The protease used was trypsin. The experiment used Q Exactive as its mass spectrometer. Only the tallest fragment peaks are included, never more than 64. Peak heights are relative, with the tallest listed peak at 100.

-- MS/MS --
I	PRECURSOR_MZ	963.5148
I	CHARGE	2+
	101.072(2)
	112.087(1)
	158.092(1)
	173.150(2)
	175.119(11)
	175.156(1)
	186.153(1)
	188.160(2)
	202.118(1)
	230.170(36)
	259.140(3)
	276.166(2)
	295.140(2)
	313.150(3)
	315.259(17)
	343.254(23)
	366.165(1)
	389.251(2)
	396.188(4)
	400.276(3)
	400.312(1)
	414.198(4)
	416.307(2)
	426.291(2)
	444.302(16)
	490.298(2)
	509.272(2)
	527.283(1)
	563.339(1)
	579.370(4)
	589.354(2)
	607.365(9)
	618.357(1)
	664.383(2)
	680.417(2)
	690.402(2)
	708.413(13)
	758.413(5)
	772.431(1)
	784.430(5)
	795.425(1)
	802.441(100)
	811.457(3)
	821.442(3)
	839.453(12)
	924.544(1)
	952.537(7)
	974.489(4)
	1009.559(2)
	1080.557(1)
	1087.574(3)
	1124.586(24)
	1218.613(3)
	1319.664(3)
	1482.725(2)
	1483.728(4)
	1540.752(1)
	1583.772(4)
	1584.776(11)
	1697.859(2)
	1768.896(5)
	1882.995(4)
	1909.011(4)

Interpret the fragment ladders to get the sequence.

Charge 2+ and m/z 963.5148 put the neutral mass of the precursor at 1925.015 Da.

The y series is read from the C-terminus and starts from water plus a proton (19.018):
y1 175.119: +156.101 = R
y2 276.166: +101.047 = T
y3 389.251: +113.085 = L/I
y4 490.298: +101.047 = T
y5 618.357: +128.059 = Q
y7 802.441: +184.084 = a gap, perhaps P + S
y9 974.489: +172.048 = a gap, perhaps D + G
y10 1087.574: +113.085 = L/I
y11 1218.613: +131.039 = M
y12 1319.664: +101.051 = T
y13 1482.725: +163.061 = Y
y14 1583.772: +101.047 = T
The last y ion falls 342.25 short of MH+, which corresponds to L/I with the terminal +229.16

b series read N-terminus first; origin at a proton (1.007):
b1 343.254: +342.247 = L/I with the terminal +229.16
b2 444.302: +101.048 = T
b3 607.365: +163.063 = Y
b4 708.413: +101.048 = T
b5 839.453: +131.040 = M
b6 952.537: +113.084 = L/I
b7 1009.559: +57.022 = G
b8 1124.586: +115.027 = D

Sequence with mass gaps: [TMT6plex]-LTYTMLGD<184.084>QTLTR. Mass does not tell L from I, so L stands for either.

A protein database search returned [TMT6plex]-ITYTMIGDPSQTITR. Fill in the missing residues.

184.084 = PS (calculated 184.085)
The peptide's calculated mass is 1925.013 Da.

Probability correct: 99%
Peak labels: imm(Q) (101.072), imm(R-NH3) (112.087), y1-NH3 (158.092), y1 (175.119), intact tag (230.170), y2-NH3 (259.140), y2 (276.166), int(PSQ-H2O) (295.140), int(PSQ) (313.150), a1 (315.259), b1 (343.254), int(TYT) (366.165), y3 (389.251), int(PSQT) (414.198), a2 (416.307), b2-H2O (426.291), b2 (444.302), y4 (490.298), int(PSQTI) (527.283), a3 (579.370), b3-H2O (589.354), b3 (607.365), y5 (618.357), a4 (680.417), b4-H2O (690.402), b4 (708.413), y7-H2O (784.430), y7 (802.441), a5 (811.457), b5-H2O (821.442), b5 (839.453), a6 (924.544), b6 (952.537), y9 (974.489), b7 (1009.559), y10 (1087.574), b8 (1124.586), y11 (1218.613), y12 (1319.664), y13 (1482.725), y14 (1583.772)